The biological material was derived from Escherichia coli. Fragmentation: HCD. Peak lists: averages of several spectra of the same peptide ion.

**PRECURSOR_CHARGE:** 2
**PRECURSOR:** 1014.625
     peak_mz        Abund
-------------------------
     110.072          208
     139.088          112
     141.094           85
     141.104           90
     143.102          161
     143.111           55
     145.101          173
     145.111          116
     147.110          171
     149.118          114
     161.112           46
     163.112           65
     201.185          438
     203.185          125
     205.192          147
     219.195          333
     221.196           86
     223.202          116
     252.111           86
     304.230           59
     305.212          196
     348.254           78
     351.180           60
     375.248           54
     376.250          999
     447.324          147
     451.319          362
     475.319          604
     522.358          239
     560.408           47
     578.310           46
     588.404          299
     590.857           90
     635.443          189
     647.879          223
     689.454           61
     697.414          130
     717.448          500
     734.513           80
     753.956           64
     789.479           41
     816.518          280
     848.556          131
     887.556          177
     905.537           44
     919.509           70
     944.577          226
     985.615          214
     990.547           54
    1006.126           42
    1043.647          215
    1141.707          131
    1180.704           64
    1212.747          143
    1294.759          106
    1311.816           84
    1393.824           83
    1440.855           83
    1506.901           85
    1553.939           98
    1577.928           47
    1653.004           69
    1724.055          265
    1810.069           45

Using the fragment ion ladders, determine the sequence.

Precursor m/z = 1014.625, charge = 2+, neutral mass = 2027.235 Da.

Start at 19.018 (water plus a proton) and follow the y series from the C-terminus:
y1 451.319: +432.301 = K(+304.21)
y2 522.358: +71.039 = A
y3 635.443: +113.085 = L/I
y4 734.513: +99.070 = V
y5 848.556: +114.043 = N
y6 985.615: +137.059 = H
y? 1141.707: +156.092 = tentatively R, or G + V, order unknown
y? 1212.747: +71.040 = A
y? 1311.816: +99.069 = V
y? 1440.855: +129.039 = E
y? 1553.939: +113.084 = L/I
y? 1653.004: +99.065 = V
Delta mass, final y ion to intact peptide (MH+): 375.24 = A with the terminal +304.21

b series, read from the N-terminus, beginning at a proton (1.007):
b1 376.250: +375.243 = A with the terminal +304.21
b2 475.319: +99.069 = V
b3 588.404: +113.085 = L/I
b4 717.448: +129.044 = E
b5 816.518: +99.070 = V
b6 887.556: +71.038 = A
b7 944.577: +57.021 = G
b8 1043.647: +99.070 = V
b9 1180.704: +137.057 = H
b10 1294.759: +114.055 = N
b11 1393.824: +99.065 = V
b12 1506.901: +113.077 = L/I
b13 1577.928: +71.027 = A
Subtract the last b ion from the whole peptide (MH+, less water): 432.30 = K(+304.21)

Spectrum assigned to [iTRAQ8plex]-AVLEVAGVHNVLAK[iTRAQ8plex] (calc. 2027.235 Da). The ladders do not distinguish L from I.

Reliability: 99%
Matched peaks: 110.072: imm. H, 252.111: int HN, 305.212: tag ion, 348.254: a1+, 351.180: int VHN, 376.250: b1+, 447.324: a2+, 451.319: y1+, 475.319: b2+, 522.358: y2+, 560.408: a3+, 588.404: b3+, 590.857: b9++, 635.443: y3+, 647.879: b10++, 689.454: a4+, 697.414: b11++, 717.448: b4+, 734.513: y4+, 753.956: b12++, 789.479: b13++, 816.518: b5+, 848.556: y5+, 887.556: b6+, 944.577: b7+, 985.615: y6+, 1006.126: p-NH3++, 1043.647: b8+, 1141.707: y8+, 1180.704: b9+, 1212.747: y9+, 1294.759: b10+, 1311.816: y10+, 1393.824: b11+, 1440.855: y11+, 1506.901: b12+, 1553.939: y12+, 1577.928: b13+, 1653.004: y13+